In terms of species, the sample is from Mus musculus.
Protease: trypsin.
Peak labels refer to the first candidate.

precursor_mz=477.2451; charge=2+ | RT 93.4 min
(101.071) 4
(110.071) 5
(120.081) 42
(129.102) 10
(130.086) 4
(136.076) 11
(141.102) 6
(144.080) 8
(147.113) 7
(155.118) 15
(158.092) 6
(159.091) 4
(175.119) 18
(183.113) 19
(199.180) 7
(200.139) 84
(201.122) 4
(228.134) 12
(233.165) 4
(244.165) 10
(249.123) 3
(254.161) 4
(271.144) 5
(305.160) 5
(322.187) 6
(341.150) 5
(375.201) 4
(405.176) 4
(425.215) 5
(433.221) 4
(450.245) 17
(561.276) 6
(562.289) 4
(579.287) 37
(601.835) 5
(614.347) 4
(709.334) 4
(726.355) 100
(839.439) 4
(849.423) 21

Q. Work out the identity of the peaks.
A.
| m/z | ion |
|---|---|
| 175.119 | y1+ +R |
| 322.187 | y2+ +F |
| 450.245 | y3+ +Q |
| 579.287 | y4+ +E |
| 726.355 | y5+ +F |
| 839.439 | y6+ +L |
| 228.134 | b2+ +NL |
| 375.201 | b3+ +F |
| 158.092 | y1-NH3+ |
| 305.160 | y2-NH3+ |
| 433.221 | y3-NH3+ |
| 561.276 | y4-H2O+ |
| 709.334 | y5-NH3+ |
| 200.139 | a2+ |
| 405.176 | int(FEQ) |
| 101.071 | imm Q |
| 120.081 | imm F |

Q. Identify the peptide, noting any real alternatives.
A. NLFEQFR
Chance of being right: 99%
Not ruled out: -

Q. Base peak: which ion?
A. At m/z 726.355: y5+, corresponding to the last 5 residues (FEQFR), charge 1+.

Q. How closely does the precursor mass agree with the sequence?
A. Theory gives m/z 477.2456; the error is then -1.1 ppm.

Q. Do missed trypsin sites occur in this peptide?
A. No missed cleavages.